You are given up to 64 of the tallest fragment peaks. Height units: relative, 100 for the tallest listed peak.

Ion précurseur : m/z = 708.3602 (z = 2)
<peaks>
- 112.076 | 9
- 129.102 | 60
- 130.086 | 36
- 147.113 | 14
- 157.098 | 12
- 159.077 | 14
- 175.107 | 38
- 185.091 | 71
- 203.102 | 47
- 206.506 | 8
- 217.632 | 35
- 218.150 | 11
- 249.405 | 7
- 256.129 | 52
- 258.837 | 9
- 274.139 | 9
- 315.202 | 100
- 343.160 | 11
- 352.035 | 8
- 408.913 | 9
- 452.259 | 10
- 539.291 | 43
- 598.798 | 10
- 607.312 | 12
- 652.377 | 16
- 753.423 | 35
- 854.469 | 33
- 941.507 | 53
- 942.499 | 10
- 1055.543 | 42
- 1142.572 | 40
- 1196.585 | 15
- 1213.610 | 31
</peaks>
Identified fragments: 129.102 is y1-H2O+; 130.086 is y1-NH3+; 147.113 is y1+; 159.077 is internal-AS; 175.107 is a2+; 185.091 is b2-H2O+; 203.102 is b2+; 218.150 is y2+; 256.129 is b3-H2O+; 274.139 is b3+; 315.202 is y3+; 343.160 is b4-H2O+; 452.259 is y4+; 539.291 is y5+; 598.798 is y12-NH3++; 607.312 is y12++; 652.377 is y6+; 753.423 is y7+; 854.469 is y8+; 941.507 is y9+; 1055.543 is y10+; 1142.572 is y11+; 1196.585 is y12-NH3+; 1213.610 is y12+
Possible sequences:
  TTASNSTTISHPAK, 0.99
Elemental formula: C58H98N18O23
Precursor error: +0.4 ppm
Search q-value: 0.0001
From protein: Ubinuclein-1 (Ubn1, Q4G0F8)
Precursor neutral mass: 1414.706 Da
Residues whose order the peaks leave open: none

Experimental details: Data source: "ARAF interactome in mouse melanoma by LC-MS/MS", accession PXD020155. Sample organism: Mus musculus. Sample conditions: strain: NRAS-mutated mouse melanoma cells; material: cultured melanoma cells; medium: HAM F-12 with 10% fetal bovine serum; extract: anti-ARAF immunoprecipitation, on-bead tryptic digest. Cleavage enzyme: trypsin. Fragment spectra were generated by HCD and measured on Q Exactive HF-X.